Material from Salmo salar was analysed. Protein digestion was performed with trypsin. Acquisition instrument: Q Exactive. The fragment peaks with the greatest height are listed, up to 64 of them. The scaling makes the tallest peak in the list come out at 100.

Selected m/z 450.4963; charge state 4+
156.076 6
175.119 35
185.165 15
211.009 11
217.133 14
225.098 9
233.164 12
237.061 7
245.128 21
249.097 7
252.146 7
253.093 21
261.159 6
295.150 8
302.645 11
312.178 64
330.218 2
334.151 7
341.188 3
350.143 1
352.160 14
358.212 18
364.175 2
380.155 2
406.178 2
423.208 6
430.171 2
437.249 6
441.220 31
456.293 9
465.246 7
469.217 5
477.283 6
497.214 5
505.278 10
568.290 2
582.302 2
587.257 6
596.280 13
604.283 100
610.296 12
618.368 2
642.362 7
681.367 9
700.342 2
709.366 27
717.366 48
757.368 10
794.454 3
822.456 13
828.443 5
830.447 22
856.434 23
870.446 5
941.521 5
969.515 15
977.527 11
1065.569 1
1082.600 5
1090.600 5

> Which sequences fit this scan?
IVDHPFLFLIYEHR (prob. 0.99)

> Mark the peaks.
175.119: y1
185.165: a2
217.133: int. PF-CO
225.098: int. DH-CO
233.164: int. FL-CO
245.128: int. PF
253.093: int. DH
261.159: int. FL
295.150: y2-NH3
302.645: y4++
312.178: y2
350.143: int. DHP
352.160: int. VDH
358.212: int. PFL
423.208: y3-H2O
430.171: int. YEH
437.249: a4
441.220: y3
465.246: b4
497.214: int. DHPF
505.278: int. PFLF
587.257: y4-NH3
604.283: y4
618.368: int. PFLFL
681.367: a6
700.342: y5-NH3
709.366: b6
717.366: y5
794.454: a7
822.456: b7
830.447: y6
941.521: a8
969.515: b8
977.527: y7
1082.600: b9
1090.600: y8